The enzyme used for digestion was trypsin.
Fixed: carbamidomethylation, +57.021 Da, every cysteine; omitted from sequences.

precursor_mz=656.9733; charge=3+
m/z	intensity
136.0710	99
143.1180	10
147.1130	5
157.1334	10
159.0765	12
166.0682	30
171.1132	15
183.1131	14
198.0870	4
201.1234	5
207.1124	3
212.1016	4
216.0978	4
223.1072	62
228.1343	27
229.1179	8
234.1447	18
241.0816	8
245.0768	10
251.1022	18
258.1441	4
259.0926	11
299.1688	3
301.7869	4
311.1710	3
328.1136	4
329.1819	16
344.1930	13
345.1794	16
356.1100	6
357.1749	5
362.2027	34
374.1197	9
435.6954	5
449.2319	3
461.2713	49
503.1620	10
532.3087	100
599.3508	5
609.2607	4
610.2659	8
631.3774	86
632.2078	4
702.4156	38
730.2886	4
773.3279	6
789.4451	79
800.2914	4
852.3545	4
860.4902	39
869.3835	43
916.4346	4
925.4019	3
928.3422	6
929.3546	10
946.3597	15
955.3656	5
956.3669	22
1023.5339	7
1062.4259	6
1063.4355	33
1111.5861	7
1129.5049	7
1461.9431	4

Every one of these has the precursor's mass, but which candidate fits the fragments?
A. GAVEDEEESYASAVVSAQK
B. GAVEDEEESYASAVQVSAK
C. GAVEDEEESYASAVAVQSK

Candidate C, GAVEDEEESYASAVAVQSK.

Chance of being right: 0.99
Labelled peaks:
* 147.1130 = y1
* 234.1447 = y2
* 362.2027 = y3
* 461.2713 = y4
* 532.3087 = y5
* 631.3774 = y6
* 702.4156 = y7
* 789.4451 = y8
* 860.4902 = y9
* 228.1343 = b3
* 357.1749 = b4
* 730.2886 = b7
* 946.3597 = b9
* 344.1930 = y3-H2O
* 345.1794 = y3-NH3
* 258.1441 = y5-NH3++
* 329.1819 = a4
* 143.1180 = int. AV-CO
* 159.0765 = int. AS
* 171.1132 = int. AV
* 198.0870 = int. QS-H2O
* 201.1234 = int. VE-CO
* 216.0978 = int. QS
* 223.1072 = int. SY-CO
* 229.1179 = int. VE
* 241.0816 = int. EE-H2O
* 245.0768 = int. ED
* 251.1022 = int. SY
* 259.0926 = int. EE
* 299.1688 = int. AVQ
* 356.1100 = int. EDE-H2O
* 374.1197 = int. EDE
* 503.1620 = int. EDEE